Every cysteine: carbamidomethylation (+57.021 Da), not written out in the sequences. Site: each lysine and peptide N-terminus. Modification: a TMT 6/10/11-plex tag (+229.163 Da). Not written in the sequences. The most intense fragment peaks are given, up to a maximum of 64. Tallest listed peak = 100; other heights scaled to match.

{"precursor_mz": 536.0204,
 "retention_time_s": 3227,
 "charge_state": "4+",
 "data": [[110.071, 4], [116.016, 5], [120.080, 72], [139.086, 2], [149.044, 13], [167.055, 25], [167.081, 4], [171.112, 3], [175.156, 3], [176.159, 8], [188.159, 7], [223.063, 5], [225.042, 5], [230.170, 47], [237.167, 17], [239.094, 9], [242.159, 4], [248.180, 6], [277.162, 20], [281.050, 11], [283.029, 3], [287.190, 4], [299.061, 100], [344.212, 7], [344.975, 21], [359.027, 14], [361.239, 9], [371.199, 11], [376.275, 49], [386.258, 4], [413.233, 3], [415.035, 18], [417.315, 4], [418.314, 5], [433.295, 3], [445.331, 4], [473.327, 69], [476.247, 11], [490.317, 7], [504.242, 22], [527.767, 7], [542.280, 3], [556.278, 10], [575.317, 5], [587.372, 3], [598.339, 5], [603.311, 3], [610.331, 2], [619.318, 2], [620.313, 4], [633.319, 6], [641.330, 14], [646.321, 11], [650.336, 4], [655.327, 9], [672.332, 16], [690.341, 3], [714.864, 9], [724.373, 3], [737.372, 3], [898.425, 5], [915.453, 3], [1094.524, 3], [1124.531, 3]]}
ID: GGCVS[Phospho]PERGPTFNPK (98%)
Modifications: phosphorylation on S5 | Chemical formula: C84[13C]8H148N23[15N]2O29PS | Intensity explained: 46% | Bonds covered: 7 of 14 | Species: Homo sapiens | Stretches of unproven order: S5-F12
Interpreted peaks:
  376.28 y1 +K
  473.33 y2 +P
  237.17 y2++
  587.37 y3 +N
  287.19 b1 +G
  344.21 b2 +G
  504.24 b3 +C
  603.31 b4 +V
  672.33 b5-H3PO4
  898.43 b7-H3PO4
  527.77 b8-H3PO4++
  556.28 b9-H3PO4++
  655.33 b11-H3PO4++
  476.25 a3
  575.32 a4
  120.08 imm(F)
  230.17 cleaved tag

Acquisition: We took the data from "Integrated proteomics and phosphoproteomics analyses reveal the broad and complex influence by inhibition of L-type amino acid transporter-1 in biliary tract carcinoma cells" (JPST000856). Source organism: Homo sapiens. Sample conditions: strain: KKU-100; material: biliary tract cancer cells; extract: IMAC phosphopeptide enrichment. Enzyme used for proteolysis: trypsin. The peptides were measured on Q Exactive.